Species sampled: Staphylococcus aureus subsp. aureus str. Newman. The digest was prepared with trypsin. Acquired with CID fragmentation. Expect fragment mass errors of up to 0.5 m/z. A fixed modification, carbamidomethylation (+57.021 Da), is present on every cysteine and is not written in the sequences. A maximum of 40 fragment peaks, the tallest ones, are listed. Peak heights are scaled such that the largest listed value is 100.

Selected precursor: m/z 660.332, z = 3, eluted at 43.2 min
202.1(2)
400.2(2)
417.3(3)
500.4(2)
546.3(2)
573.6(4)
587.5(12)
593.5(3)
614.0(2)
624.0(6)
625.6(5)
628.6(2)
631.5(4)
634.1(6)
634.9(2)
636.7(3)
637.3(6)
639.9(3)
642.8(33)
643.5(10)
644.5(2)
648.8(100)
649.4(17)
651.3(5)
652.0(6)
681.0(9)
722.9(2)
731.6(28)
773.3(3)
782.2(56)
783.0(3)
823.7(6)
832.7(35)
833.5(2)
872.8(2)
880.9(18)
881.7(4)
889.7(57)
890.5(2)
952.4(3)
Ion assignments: 202.1 (b2); 400.2 (b4-NH3); 417.3 (b4); 573.6 (y10(2+)); 587.5 (y16-H2O(3+)); 624.0 (y11(2+)); 681.0 (y12(2+)); 731.6 (y13(2+)); 782.2 (y14(2+)); 832.7 (y15(2+)); 880.9 (y16-H2O(2+) or y16-NH3(2+)); 889.7 (y16(2+))
Putative peptide: SNNTTTNTSSNNVDILKR
Match probability: 90%
Close rivals: none
Mods: none; Matched intensity: 49%; Cleavages seen: 7 of 17; From protein: Cell cycle protein GpsB (gpsB, A6QGZ6); Location: 86-103; Organism: Staphylococcus aureus